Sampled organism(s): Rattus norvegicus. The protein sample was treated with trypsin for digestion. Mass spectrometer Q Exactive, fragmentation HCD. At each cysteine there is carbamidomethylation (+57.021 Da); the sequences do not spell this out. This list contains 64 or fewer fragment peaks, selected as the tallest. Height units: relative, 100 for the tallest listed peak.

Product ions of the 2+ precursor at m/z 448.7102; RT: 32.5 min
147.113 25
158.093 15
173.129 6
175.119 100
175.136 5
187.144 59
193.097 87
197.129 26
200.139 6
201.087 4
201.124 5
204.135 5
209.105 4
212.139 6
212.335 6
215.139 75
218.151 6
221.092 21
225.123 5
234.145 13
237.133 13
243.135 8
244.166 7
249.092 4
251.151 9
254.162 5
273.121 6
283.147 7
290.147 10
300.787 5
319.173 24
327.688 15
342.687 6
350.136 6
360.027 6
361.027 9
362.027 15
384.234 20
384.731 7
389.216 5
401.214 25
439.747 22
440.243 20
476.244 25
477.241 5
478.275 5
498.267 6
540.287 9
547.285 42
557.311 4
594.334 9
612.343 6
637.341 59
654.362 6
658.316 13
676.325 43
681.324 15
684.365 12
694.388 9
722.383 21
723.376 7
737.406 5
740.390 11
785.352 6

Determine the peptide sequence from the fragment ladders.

Precursor neutral mass is 895.406 Da (m/z 448.7102, charge state 2+).

y series, read from the C-terminus, beginning at water plus a proton (19.018):
y1 175.119: +156.101 = R
y2 290.147: +115.028 = D
y3 389.216: +99.069 = V
y4 476.244: +87.028 = S
y5 547.285: +71.041 = A
y6 676.325: +129.040 = E
Delta mass, final y ion to intact peptide (MH+): 220.09 = a gap (could be G + Y, in either order)

From a start of one proton (1.007), the b ions read from the N-terminal end:
b2 221.092: +220.085 = a gap (could be G + Y, in either order)
b3 350.136: +129.044 = E

Result: {220.085}EASVDR, incomplete where a mass is shown.

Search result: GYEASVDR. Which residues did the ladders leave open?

GY weighs 220.085, for the gap of 220.085.
Whole peptide: calculated 895.404 Da, measured 895.406.

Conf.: near certain, 99%
Marked peaks: 158.093 -> y1-NH3, 175.119 -> y1, 193.097 -> a2, 221.092 -> b2, 273.121 -> y2-NH3, 290.147 -> y2, 350.136 -> b3, 389.216 -> y3, 476.244 -> y4, 547.285 -> y5, 658.316 -> y6-H2O, 676.325 -> y6